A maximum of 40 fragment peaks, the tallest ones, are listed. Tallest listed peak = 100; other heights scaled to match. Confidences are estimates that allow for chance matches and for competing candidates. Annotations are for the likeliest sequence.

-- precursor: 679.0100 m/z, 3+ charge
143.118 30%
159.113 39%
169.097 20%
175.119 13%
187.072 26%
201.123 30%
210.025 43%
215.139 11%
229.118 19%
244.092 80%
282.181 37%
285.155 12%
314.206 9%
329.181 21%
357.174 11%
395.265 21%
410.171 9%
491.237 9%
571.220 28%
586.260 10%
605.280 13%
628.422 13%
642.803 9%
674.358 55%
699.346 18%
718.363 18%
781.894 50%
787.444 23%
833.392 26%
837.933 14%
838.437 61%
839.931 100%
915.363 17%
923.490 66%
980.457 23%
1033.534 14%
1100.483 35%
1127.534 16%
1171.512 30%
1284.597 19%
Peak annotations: 175.119 y1; 915.363 y8; 1100.483 y10; 1171.512 y11; 586.260 y11++; 1284.597 y12; 642.803 y12++; 699.346 y13++; 839.931 y16++; 187.072 b2; 244.092 b3; 357.174 b4; 329.181 a4; 282.181 internal-IPA; 395.265 internal-IPAI
Leading candidate: DAGIPAIILAGKEYGC[+57.0215]GSSR (90%)
Chemical formula: C87H143N25O29S; Calculated mass: 2034.0204 Da; Error: -6.0 ppm; Intensity explained: 41%; Backbone bonds with an ion: 9 of 19; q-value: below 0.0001; Protein: Cytoplasmic aconitate hydratase (aco-1, Q23500); Residues whose order the peaks leave open: D1-A2, P5-I7, G11-K12, E13-S19

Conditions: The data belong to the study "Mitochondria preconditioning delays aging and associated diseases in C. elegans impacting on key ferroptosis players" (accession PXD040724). Organism: Caenorhabditis elegans. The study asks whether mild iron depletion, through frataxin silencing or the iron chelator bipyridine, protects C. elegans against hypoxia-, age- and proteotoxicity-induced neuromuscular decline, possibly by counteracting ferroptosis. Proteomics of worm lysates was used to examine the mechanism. Protease: trypsin. The spectra were recorded on Q Exactive.